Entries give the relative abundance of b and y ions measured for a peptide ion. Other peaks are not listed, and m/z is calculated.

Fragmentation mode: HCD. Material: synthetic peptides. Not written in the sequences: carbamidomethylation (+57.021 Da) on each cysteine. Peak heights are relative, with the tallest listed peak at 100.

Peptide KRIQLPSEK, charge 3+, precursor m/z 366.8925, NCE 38
147.113 76% "y1"
199.647 34% "b3++"
230.624 15% "y4++"
263.677 4% "b4++"
276.155 36% "y2"
285.203 18% "b2"
320.219 3% "b5++"
363.187 100% "y3"
398.287 35% "b3"
460.240 77% "y4"
526.346 52% "b4"
573.324 3% "y5"
639.430 10% "b5"

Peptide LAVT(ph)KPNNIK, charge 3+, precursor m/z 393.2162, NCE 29
147.113 40% "y1"
185.128 20% "b2"
260.197 9% "y2"
293.171 3% "y5++"
357.219 6% "y6++"
374.240 5% "y3"
488.283 18% "y4"
532.779 5% "y9++"
585.336 100% "y5"
713.430 10% "y6"

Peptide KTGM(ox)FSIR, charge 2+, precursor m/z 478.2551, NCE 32
175.119 35% "y1"
230.150 15% "b2"
288.203 5% "y2"
375.235 10% "y3"
414.208 3% "y7++"
522.303 24% "y4"
668.307 3% "b6"
669.339 6% "y5"
726.360 73% "y6"
781.391 3% "b7"
827.408 100% "y7"

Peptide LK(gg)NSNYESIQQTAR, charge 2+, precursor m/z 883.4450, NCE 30
175.119 15% "y1"
246.156 13% "y2"
347.204 23% "y3"
356.229 35% "b2"
470.272 29% "b3"
475.262 27% "y4"
557.304 6% "b4"
603.321 52% "y5"
671.347 7% "b5"
716.405 18% "y6"
803.437 68% "y7"
826.903 32% "y13++"
834.410 8% "b6"
932.480 66% "y8"
963.453 5% "b7"
1050.485 3% "b8"
1095.543 54% "y9"
1163.569 5% "b9"
1209.586 31% "y10"
1291.628 2% "b10"
1296.618 41% "y11"
1410.661 100% "y12"

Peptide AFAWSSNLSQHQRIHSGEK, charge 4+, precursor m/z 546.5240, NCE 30
147.113 5% "y1"
219.113 41% "b2"
290.150 9% "b3"
333.177 2% "y3"
413.730 1% "y7++"
420.209 7% "y4"
476.229 1% "b4"
477.759 3% "y8++"
511.934 3% "y13+++"
540.945 7% "y14+++"
546.289 14% "y9++"
557.268 3% "y5"
569.956 22% "y15+++"
610.318 5% "y10++"
631.982 13% "y16+++"
653.834 27% "y11++"
655.661 9% "y17+++"
670.352 1% "y6"
710.376 12% "y12++"
767.398 16% "y13++"
810.914 33% "y14++"
826.453 2% "y7"
854.430 100% "y15++"
947.469 4% "y16++"
954.512 1% "y8"

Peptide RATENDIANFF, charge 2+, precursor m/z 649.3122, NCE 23
166.086 9% "y1"
313.155 36% "y2"
344.156 2% "b6++"
400.698 13% "b7++"
427.198 6% "y3"
436.217 15% "b8++"
458.236 2% "b4"
493.239 23% "b9++"
498.235 5% "y4"
566.773 71% "b10++"
572.279 3% "b5"
611.319 1% "y5"
687.306 22% "b6"
800.390 50% "b7"
871.427 46% "b8"
985.470 100% "b9"
1132.538 13% "b10"

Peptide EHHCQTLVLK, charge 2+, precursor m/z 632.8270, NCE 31
147.113 61% "y1"
260.197 73% "y2"
267.109 92% "b2"
359.265 15% "y3"
397.156 15% "b6++"
404.168 27% "b3"
453.698 37% "b7++"
472.349 8% "y4"
499.776 100% "y8++"
503.232 32% "b8++"
564.198 4% "b4"
568.306 44% "y9++"
573.397 7% "y5"
692.257 8% "b5"
701.456 13% "y6"
793.305 12% "b6"
861.486 58% "y7"
906.389 26% "b7"
998.545 94% "y8"
1005.457 44% "b8"
1118.541 10% "b9"

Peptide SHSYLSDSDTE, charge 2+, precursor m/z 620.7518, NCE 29
148.060 59% "y1"
249.108 75% "y2"
395.672 7% "b7++"
475.194 8% "b4"
496.701 27% "b9++"
547.225 27% "b10++"
588.278 24% "b5"
675.310 7% "b6"
790.337 30% "b7"
877.369 20% "b8"
992.396 100% "b9"
1093.443 22% "b10"

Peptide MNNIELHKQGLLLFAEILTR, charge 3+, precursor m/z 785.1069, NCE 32
175.119 29% "y1"
246.091 37% "b2"
276.167 5% "y2"
360.134 36% "b3"
389.251 8% "y3"
473.218 15% "b4"
481.787 33% "y8++"
538.329 10% "y9++"
554.782 4% "b9++"
602.260 20% "b5"
623.382 18% "y11++"
631.377 28% "y5"
639.835 6% "b11++"
687.411 17% "y12++"
696.377 14% "b12++"
702.414 56% "y6"
715.344 16% "b6"
751.459 11% "y13++"
752.919 9% "b13++"
819.988 18% "y14++"
826.453 4% "b14++"
849.483 100% "y7"
852.403 8% "b7"
861.972 4% "b15++"
876.530 11% "y15++"
926.493 6% "b16++"
941.051 17% "y16++"
962.567 100% "y8"
980.498 83% "b8"
1054.615 14% "y18++"
1075.651 28% "y9"
1111.636 12% "y19++"
1165.578 3% "b10"
1188.735 18% "y10"
1245.757 17% "y11"
1278.662 20% "b11"
1373.815 12% "y12"
1391.746 3% "b12"
1501.910 6% "y13"

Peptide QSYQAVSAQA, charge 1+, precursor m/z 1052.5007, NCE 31
216.098 20% "b2"
218.114 24% "y2"
376.183 13% "y4"
379.161 100% "b3"
507.220 44% "b4"
578.257 72% "b5"
677.325 37% "b6"
835.394 13% "b8"